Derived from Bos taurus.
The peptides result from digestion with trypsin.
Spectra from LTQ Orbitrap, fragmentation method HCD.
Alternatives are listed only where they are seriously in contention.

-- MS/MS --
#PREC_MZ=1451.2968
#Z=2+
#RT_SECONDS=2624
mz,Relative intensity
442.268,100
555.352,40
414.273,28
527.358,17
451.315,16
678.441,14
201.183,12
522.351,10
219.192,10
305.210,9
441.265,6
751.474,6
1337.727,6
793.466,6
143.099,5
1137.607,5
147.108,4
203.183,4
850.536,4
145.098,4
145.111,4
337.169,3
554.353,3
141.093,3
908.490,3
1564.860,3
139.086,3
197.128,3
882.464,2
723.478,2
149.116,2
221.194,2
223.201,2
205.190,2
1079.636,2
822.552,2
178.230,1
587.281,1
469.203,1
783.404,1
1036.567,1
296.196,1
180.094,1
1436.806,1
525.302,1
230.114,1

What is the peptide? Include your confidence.
(itraq8)-HIPVVTQGSNVQSLTQDDGVAK(itraq8), probability 0.99

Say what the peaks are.
- internal PV, 197.13
- internal TQ, 230.11
- internal PVV, 296.20
- tag ion, 305.21
- a(1)+, 414.27
- b(1)+, 442.27
- y(1)+, 451.32
- y(2)+, 522.35
- internal PVVTQ, 525.30
- a(2)+, 527.36
- b(2)+, 555.35
- y(4)+, 678.44
- a(4)+, 723.48
- b(4)+, 751.47
- y(5)+, 793.47
- b(5)+, 850.54
- y(6)+, 908.49
- b(7)+, 1079.64
- y(8)+, 1137.61
- b(10)+, 1337.73
- b(11)+, 1436.81
- b(12)+, 1564.86